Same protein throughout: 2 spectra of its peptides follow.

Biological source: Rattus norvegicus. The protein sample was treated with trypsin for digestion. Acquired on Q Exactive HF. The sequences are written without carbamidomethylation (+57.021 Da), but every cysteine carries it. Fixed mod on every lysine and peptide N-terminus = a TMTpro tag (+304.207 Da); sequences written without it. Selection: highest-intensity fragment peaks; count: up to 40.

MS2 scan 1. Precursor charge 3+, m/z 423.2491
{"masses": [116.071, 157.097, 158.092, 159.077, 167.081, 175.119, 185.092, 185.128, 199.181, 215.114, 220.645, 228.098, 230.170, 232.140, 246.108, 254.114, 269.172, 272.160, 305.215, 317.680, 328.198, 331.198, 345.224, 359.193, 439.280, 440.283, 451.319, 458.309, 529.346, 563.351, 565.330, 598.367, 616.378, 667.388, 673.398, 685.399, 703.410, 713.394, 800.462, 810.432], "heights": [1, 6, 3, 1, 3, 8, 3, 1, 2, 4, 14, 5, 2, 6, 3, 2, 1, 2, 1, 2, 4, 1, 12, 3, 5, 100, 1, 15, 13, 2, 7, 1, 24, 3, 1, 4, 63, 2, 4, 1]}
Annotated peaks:
| m/z | ion |
|---|---|
| 175.119 | y1 +R |
| 232.140 | y2 +G |
| 345.224 | y3 +L |
| 458.309 | y4 +L |
| 529.346 | y5 +A |
| 616.378 | y6 +S |
| 703.410 | y7 +S |
| 800.462 | y8 +P |
| 565.330 | b2 +YP |
| 810.432 | b5 +SSA |
| 158.092 | y1-NH3 |
| 215.114 | y2-NH3 |
| 328.198 | y3-NH3 |
| 598.367 | y6-H2O |
| 685.399 | y7-H2O |
| 440.283 | a1 |
| 157.097 | int. PS-CO |
| 159.077 | int. SA |
| 167.081 | int. PS-H2O |
| 185.092 | int. PS |
| 185.128 | int. AL |
| 228.098 | int. SSA-H2O |
| 246.108 | int. SSA |
| 272.160 | int. SAL |
| 359.193 | int. SSAL |
| 305.215 | cleaved tag |
Possible peptides:
* YPSSALLGR: 0.99

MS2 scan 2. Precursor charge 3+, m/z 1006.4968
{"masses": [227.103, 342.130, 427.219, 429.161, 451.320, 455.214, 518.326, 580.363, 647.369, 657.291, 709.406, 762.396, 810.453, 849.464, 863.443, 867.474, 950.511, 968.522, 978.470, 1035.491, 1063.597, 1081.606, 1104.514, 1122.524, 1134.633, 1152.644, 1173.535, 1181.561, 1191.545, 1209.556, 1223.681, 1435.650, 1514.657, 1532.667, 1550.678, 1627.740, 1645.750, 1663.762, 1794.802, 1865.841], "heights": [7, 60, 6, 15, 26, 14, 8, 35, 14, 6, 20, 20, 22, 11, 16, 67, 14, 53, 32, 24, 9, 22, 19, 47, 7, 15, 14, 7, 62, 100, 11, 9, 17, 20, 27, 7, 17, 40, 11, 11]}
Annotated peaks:
| m/z | ion |
|---|---|
| 451.320 | y1 +K |
| 580.363 | y2 +E |
| 709.406 | y3 +E |
| 810.453 | y4 +T |
| 867.474 | y5 +G |
| 968.522 | y6 +T |
| 1081.606 | y7 +L |
| 1152.644 | y8 +A |
| 1223.681 | y9 +A |
| 518.326 | b2 +NV |
| 647.369 | b3 +E |
| 762.396 | b4 +D |
| 863.443 | b5 +T |
| 978.470 | b6 +D |
| 1035.491 | b7 +G |
| 1122.524 | b8 +S |
| 1209.556 | b9 +S |
| 1435.650 | b11 +PE |
| 1550.678 | b12 +D |
| 1663.762 | b13 +L |
| 1794.802 | b14 +M |
| 1865.841 | b15 +A |
| 849.464 | y5-H2O |
| 950.511 | y6-H2O |
| 1063.597 | y7-H2O |
| 1134.633 | y8-H2O |
| 1104.514 | b8-H2O |
| 1191.545 | b9-H2O |
| 1532.667 | b12-H2O |
| 1645.750 | b13-H2O |
| 1181.561 | a9 |
| 227.103 | int. PE |
| 342.130 | int. PED |
| 429.161 | int. SPED |
| 455.214 | int. PEDL |
| 657.291 | int. PEDLMA |
Possible peptides:
* NVEDTDGSSPEDLMAALTGTEEK: 0.99

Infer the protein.
Reticulon-3 (Rtn3, Q6RJR6).

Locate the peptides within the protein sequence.
YPSSALLGR (271-279), NVEDTDGSSPEDLMAALTGTEEK (568-590).

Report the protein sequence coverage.
Covered: 32 of 940 residues = 3%.